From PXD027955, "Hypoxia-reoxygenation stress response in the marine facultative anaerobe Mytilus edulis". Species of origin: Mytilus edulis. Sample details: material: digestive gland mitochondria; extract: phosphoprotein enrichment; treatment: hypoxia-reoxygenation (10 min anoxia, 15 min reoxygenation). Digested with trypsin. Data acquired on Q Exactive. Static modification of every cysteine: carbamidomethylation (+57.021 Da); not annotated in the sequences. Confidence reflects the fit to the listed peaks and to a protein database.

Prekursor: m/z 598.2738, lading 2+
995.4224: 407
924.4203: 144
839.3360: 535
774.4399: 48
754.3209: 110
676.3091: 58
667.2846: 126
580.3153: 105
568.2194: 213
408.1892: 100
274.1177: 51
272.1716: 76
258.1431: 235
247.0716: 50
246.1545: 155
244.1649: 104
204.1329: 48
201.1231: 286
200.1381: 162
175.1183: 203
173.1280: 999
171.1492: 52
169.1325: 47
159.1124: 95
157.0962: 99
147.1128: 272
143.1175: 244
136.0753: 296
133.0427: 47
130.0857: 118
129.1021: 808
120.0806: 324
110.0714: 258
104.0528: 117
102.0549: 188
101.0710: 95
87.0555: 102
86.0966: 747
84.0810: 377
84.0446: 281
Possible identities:
#1 SIGVGDVCCTK (99%)
Molecular formula: C47H82N14O18S2
Calculated monoisotopic mass: 1194.5373 Da
Share of listed intensity explained: 61%
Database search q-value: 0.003
Source protein: TDRD1_4_6_7 (MEDL_21729, A0A8S3RG10)
Precursor neutral mass: 1194.533 Da
Fragment annotation: 84.0810 = imm K-NH3, 86.0966 = imm L/I, 129.1021 = y1-H2O, 130.0857 = y1-NH3, 133.0427 = imm C(cam), 147.1128 = y1, 157.0962 = int GV, 173.1280 = a2, 201.1231 = b2, 258.1431 = b3, 408.1892 = y3, 568.2194 = y4, 667.2846 = y5, 839.3360 = y7, 995.4224 = y9